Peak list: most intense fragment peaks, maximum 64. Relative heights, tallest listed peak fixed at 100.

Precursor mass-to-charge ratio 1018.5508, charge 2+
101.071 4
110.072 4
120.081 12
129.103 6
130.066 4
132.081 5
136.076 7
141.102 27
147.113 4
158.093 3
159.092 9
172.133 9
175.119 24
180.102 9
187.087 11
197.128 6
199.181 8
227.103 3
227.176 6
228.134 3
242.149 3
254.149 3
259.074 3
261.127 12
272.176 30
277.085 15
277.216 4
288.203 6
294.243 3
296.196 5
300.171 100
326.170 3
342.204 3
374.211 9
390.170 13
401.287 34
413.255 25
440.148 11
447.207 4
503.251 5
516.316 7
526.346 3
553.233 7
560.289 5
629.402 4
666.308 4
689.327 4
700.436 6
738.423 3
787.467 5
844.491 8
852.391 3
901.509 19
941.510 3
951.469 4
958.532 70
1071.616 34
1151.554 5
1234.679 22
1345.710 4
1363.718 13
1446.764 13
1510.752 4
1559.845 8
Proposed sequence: LWIIM(ox)EYLGGGSALDLLR
Certainty: very high
Other candidates: -
Molecular formula: C94H150N22O26S
Error: +2.9 ppm
Matched intensity: 79%
Protein match: Serine/threonine-protein kinase 26 (STK26, Q9P289)
Location: 95-112
Species: Homo sapiens
Observed mass: 2035.087 Da
Order not shown by the fragments: L1-W2
Peak annotations:
101.071 4 n/a
110.072 4 n/a
120.081 12 n/a
129.103 6 n/a
130.066 4 n/a
132.081 5 n/a
136.076 7 Y immonium
141.102 27 n/a
147.113 4 n/a
158.093 3 y1-17
159.092 9 W immonium
172.133 9 n/a
175.119 24 y1
180.102 9 n/a
187.087 11 n/a
197.128 6 n/a
199.181 8 int II-28
227.103 3 n/a
227.176 6 int II
228.134 3 int LGG
242.149 3 n/a
254.149 3 n/a
259.074 3 int M(ox)E-18
261.127 12 int IM(ox)
272.176 30 a2
277.085 15 int M(ox)E
277.216 4 n/a
288.203 6 y2
294.243 3 n/a
296.196 5 n/a
300.171 100 b2
326.170 3 n/a
342.204 3 int LDL
374.211 9 int IIM(ox)
390.170 13 int IM(ox)E
401.287 34 y3
413.255 25 b3
440.148 11 int M(ox)EY
447.207 4 n/a
503.251 5 int IIM(ox)E
516.316 7 y4
526.346 3 n/a
553.233 7 int IM(ox)EY
560.289 5 int WIIM(ox)
629.402 4 y5
666.308 4 n/a
689.327 4 n/a
700.436 6 y6
738.423 3 b6-64
787.467 5 y7
844.491 8 y8
852.391 3 n/a
901.509 19 y9
941.510 3 y10-17
951.469 4 n/a
958.532 70 y10
1071.616 34 y11
1151.554 5 n/a
1234.679 22 y12
1345.710 4 y13-18
1363.718 13 y13
1446.764 13 y14-64
1510.752 4 y14
1559.845 8 y15-64

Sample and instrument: Taxonomy: Homo sapiens. Peptides were produced with trypsin as the protease. Ions fragmented via HCD.